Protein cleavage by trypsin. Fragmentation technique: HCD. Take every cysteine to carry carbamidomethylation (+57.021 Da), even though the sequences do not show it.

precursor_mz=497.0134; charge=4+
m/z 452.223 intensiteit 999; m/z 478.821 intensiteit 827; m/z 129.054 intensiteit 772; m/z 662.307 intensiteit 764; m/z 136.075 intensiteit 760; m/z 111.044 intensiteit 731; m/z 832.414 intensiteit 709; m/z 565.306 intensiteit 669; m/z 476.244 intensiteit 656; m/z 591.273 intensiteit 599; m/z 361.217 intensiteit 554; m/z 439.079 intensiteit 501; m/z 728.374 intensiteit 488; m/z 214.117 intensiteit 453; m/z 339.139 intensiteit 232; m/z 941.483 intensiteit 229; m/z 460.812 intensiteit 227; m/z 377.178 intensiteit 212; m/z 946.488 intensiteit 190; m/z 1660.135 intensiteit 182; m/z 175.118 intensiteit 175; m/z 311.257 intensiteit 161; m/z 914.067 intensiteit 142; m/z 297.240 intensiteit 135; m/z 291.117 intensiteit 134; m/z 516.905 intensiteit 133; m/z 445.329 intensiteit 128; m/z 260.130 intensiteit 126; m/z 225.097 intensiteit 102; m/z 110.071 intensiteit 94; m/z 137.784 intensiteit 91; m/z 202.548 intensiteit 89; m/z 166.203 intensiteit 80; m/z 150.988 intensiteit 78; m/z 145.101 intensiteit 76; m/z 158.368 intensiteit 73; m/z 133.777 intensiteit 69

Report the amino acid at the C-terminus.
Arginine (R)

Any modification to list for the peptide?
No modifications to list.

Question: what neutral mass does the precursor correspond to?
1984.024 Da, i.e. (m/z − 1.00728) × 4.

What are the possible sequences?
{"HSNLLYVNVIGLADDSVR": "99%"}

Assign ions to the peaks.
175.118,y1
361.217,y3
476.244,y4
591.273,y5
662.307,y6
832.414,y8
225.097,b2
339.139,b3
452.223,b4
565.306,b5
728.374,b6
941.483,b8
214.117,VN internal
377.178,YVN internal
110.071,Imm-H
136.075,Imm-Y

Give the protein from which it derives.
Prolyl endopeptidase-like (PREPL, Q4J6C6), residues 365 to 382.

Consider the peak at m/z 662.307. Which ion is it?
m/z 662.307 = y6; the last 6 residues (ADDSVR), charge 1+.